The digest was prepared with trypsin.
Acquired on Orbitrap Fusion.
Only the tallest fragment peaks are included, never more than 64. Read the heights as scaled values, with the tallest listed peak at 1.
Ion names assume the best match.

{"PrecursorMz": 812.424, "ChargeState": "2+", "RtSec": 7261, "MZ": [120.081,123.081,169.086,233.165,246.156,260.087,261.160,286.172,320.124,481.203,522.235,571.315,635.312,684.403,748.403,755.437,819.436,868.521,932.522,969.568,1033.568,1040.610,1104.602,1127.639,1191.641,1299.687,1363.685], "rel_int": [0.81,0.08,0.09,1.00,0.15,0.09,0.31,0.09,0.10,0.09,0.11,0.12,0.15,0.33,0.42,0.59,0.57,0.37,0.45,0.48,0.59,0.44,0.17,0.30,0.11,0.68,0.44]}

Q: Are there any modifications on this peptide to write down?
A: Yes, modified as follows: oxidation on M12.

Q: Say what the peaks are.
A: 120.08 imm(F), 233.17 a2, 246.16 y2, 260.09 internal GDS, 261.16 b2, 320.12 internal FGD, 522.24 y4, 571.32 y5-CH4SO, 635.31 y5, 684.40 y6-CH4SO, 748.40 y6, 755.44 y7-CH4SO, 819.44 y7, 868.52 y8-CH4SO, 932.52 y8, 969.57 y9-CH4SO, 1033.57 y9, 1040.61 y10-CH4SO, 1104.60 y10, 1127.64 y11-CH4SO, 1191.64 y11, 1299.69 y13-CH4SO, 1363.69 y13

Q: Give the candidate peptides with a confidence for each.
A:
* LFGDSATLALIM[+15.9949]EAR (99%)

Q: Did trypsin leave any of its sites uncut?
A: Missed sites: 0.

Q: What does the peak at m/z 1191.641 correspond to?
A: That's y11 at m/z 1191.641, in other words the last 11 residues (SATLALIMEAR), charge 1+.